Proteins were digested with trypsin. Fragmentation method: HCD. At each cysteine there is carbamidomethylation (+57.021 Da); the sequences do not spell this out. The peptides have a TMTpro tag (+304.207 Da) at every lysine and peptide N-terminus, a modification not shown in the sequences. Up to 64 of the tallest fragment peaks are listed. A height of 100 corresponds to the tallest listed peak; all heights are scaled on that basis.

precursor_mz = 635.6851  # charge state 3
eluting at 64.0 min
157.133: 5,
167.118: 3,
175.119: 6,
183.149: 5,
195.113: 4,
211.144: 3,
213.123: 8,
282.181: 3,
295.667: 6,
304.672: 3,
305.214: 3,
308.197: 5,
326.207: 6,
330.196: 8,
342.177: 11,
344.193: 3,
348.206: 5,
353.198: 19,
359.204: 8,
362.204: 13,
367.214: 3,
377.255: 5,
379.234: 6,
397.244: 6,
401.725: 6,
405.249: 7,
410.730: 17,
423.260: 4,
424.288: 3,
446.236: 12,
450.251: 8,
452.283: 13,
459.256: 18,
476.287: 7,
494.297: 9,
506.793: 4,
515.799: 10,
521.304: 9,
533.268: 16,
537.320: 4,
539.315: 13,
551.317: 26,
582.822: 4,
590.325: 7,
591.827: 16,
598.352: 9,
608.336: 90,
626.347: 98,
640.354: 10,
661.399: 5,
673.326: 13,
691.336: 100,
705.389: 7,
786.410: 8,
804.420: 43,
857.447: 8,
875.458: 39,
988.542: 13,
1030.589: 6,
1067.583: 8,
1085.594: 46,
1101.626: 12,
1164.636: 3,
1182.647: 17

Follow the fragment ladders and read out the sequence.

Since the precursor at m/z 635.6851 has charge 3+, its neutral mass is 1904.033 Da.

y series, reading in from the C-terminus, initial value water plus a proton (19.018):
y1 175.119: +156.101 = R
y3 359.204: +184.085 = perhaps P + S (order unknown)
y4 446.236: +87.032 = S
y5 533.268: +87.032 = S
y7 691.336: +158.068 = perhaps A + S, or G + T (order unknown)
y8 804.420: +113.084 = L/I
y9 875.458: +71.038 = A
y10 988.542: +113.084 = L/I
y11 1085.594: +97.052 = P
y12 1182.647: +97.053 = P
MH+ exceeds the last y ion by 722.39, corresponding to a gap that this step does not resolve

b series, N-terminal residue first, counted from a proton (1.007):
b1 452.283: +451.276 = F with the terminal +304.21
b2 539.315: +87.032 = S
b3 626.347: +87.032 = S
b 1030.589: +404.242 = a gap that this step does not resolve
b 1101.626: +71.037 = A

From b 626.347, y 1182.647 and the neutral mass: 97.05 = P

Result: FSSPPPLAL{158.068}SS{184.085}R, incomplete where a mass is shown. L stands for leucine or isoleucine, which have the same mass.

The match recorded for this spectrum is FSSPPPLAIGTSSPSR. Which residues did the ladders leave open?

Gap 158.068 -> GT (158.069)
Gap 184.085 -> PS (184.085)
The peptide's calculated mass is 1904.033 Da.

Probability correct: 0.99
Marked peaks:
- 175.119: y1+
- 359.204: y3+
- 446.236: y4+
- 533.268: y5+
- 691.336: y7+
- 804.420: y8+
- 875.458: y9+
- 988.542: y10+
- 1085.594: y11+
- 1182.647: y12+
- 591.827: y12++
- 640.354: y13++
- 452.283: b1+
- 539.315: b2+
- 626.347: b3+
- 1030.589: b7+
- 1101.626: b8+
- 342.177: y3-NH3+
- 673.326: y7-H2O+
- 786.410: y8-H2O+
- 857.447: y9-H2O+
- 1067.583: y11-H2O+
- 1164.636: y12-H2O+
- 582.822: y12-H2O++
- 521.304: b2-H2O+
- 608.336: b3-H2O+
- 705.389: b4-H2O+
- 424.288: a1+
- 598.352: a3+
- 167.118: internal PP-CO
- 183.149: internal PL-CO
- 195.113: internal PP
- 211.144: internal PL
- 282.181: internal PLA
- 308.197: internal PPL
- 379.234: internal PPLA
- 405.249: internal PPPL
- 476.287: internal PPPLA
- 305.214: intact tag